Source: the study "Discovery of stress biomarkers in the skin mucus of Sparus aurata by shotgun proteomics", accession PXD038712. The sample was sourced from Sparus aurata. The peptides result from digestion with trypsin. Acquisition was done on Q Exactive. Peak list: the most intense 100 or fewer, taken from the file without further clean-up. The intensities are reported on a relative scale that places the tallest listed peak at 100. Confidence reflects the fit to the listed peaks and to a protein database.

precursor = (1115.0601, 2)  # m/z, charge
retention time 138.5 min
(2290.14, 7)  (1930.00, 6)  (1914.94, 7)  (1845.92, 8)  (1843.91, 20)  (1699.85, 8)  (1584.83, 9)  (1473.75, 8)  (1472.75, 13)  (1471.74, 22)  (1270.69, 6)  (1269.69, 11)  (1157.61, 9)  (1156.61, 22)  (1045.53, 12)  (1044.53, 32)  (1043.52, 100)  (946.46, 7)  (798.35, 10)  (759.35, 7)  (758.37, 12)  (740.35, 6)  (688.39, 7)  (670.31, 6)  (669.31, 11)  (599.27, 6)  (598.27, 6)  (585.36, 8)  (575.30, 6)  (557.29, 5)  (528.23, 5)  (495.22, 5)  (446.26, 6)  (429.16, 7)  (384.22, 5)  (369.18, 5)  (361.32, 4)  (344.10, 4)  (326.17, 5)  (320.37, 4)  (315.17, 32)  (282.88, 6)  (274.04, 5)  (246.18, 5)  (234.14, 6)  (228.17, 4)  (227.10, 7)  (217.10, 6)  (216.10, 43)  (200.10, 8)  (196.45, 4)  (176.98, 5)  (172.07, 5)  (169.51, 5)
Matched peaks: 246.18 y2, 446.26 y4, 575.30 y5, 688.39 y6, 946.46 y8, 1043.52 y9, 1156.61 y10, 1269.69 y11, 1471.74 y13, 1584.83 y14, 1699.85 y15, 1843.91 y17, 1914.94 y18, 216.10 b2, 315.17 b3, 758.37 b8, 557.29 y5-H2O, 369.18 b4-NH3, 740.35 b8-H2O, 227.10 PE internal, 598.27 PEEIE internal, 669.31 PEEIEA internal, 217.10 b2 13C, 670.31 PEEIEA internal 13C, 1044.53 y9 13C, 1045.53 y9 13C2, 1157.61 y10 13C, 1270.69 y11 13C, 1472.75 y13 13C, 1473.75 y13 13C2
Leading candidate: TNVAGSDLSDLLPEEIEAEVK
Est. probability: 99%
Modified residues: none
Molecular formula: C95H157N23O38
Precursor mass error: -0.2 ppm
Matched intensity: 77%
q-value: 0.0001
Protein match: Nucleolar protein 58 (NOP58, A0A671Z2C6)
Organism: Sparus aurata
Measured neutral mass: 2228.106 Da
Order not fixed by the main ion series: T1-N2, G5-S6, S9-D10, A18-E19, V20-K21